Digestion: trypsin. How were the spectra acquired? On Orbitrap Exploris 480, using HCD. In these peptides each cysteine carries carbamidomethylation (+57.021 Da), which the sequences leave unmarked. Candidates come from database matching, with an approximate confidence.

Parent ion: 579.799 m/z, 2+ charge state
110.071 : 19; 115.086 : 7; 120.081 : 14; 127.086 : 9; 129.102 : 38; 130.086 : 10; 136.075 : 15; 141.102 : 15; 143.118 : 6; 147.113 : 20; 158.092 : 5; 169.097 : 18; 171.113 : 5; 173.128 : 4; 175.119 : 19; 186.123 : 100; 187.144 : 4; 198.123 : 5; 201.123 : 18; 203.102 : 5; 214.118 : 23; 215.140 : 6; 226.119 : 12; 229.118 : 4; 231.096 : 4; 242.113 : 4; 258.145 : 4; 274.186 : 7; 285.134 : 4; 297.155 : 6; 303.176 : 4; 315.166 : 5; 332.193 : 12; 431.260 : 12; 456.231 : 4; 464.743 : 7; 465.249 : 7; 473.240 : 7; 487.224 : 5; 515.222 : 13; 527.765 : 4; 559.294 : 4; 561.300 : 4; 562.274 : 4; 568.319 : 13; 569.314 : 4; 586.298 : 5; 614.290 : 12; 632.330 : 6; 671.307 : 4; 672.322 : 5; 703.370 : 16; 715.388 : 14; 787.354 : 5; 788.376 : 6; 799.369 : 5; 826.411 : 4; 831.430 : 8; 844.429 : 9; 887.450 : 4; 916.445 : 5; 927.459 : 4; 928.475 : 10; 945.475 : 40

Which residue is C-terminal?
K (lysine).

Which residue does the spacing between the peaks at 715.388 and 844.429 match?
Here the gap is 129.041, a match for glutamate (E) with its residue mass of 129.043.

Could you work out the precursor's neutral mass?
With 1.00728 as the proton mass, (m/z − 1.00728) × 2 = 1157.583 Da.

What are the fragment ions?
147.113 → y1 +K
332.193 → y3 +GQ
431.260 → y4 +V
568.319 → y5 +H
715.388 → y6 +F
844.429 → y7 +E
945.475 → y8 +T
473.240 → y8^2
214.118 → b2 +NV
315.166 → b3 +T
129.102 → y1-18
130.086 → y1-17
258.145 → y2-17
927.459 → y8-18
297.155 → b3-18
186.123 → a2
173.128 → int VT-28
201.123 → int VT
203.102 → int TE-28
231.096 → int TE
285.134 → int FH
515.222 → int TEFH
110.071 → imm(H)
120.081 → imm(F)

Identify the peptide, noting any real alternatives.
NVTEFHVGQK
Confidence in the match: almost certain